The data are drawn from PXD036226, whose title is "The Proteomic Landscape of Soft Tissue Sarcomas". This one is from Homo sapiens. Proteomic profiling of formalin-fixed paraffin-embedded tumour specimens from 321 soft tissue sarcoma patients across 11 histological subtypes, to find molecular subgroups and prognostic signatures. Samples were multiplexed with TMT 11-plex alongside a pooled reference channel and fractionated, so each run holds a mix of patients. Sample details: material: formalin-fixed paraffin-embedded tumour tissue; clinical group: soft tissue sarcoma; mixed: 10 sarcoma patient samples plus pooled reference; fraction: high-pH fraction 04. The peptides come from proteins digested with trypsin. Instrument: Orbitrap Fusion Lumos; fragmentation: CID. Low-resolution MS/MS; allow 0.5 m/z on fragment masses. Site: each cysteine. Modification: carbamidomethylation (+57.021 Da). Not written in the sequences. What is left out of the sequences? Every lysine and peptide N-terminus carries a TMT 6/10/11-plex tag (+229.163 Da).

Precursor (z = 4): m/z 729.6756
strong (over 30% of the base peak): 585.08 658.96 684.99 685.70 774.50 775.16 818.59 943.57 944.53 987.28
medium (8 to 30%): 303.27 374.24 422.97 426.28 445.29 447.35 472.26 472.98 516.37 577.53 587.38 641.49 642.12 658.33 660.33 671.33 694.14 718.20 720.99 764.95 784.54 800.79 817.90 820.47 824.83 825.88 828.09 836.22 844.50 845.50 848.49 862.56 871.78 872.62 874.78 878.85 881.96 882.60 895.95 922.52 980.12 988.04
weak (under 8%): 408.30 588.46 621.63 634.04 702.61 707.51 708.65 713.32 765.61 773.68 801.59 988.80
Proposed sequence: ETSLLAVPGALSPLAIPNAAAAAAAAAAGR (99%)
PTMs: only the fixed ones
Molecular formula: C126[13C]4H220N35[15N]O39
Share of listed intensity explained: 47%
Bond coverage: 14 of 29
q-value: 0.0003
Neutral mass: 2914.673 Da
Order not fixed by the main ion series: E1-L4, L5-A6, P8-A10, P13-A15, P17-A22, A28-R30
Matched peaks: 987.28 is y_23++ | 943.57 is b_7 | 774.50 is y_18++ | 944.53 is b_7 iso1 | 684.99 is b_12++ | 585.08 is b_10++ | 658.33 is y_8 | 817.90 is y_19++ | 844.50 is b_6 | 577.53 is y_14++ | 874.78 is y_20++ | 374.24 is y_4 | 445.29 is y_5 | 516.37 is y_6 | 587.38 is y_7 | 303.27 is y_3 | 881.96 is b_16++ | 845.50 is b_6 iso1 | 660.33 is b_4 | 765.61 is y_18-H2O++ | 634.04 is y_15++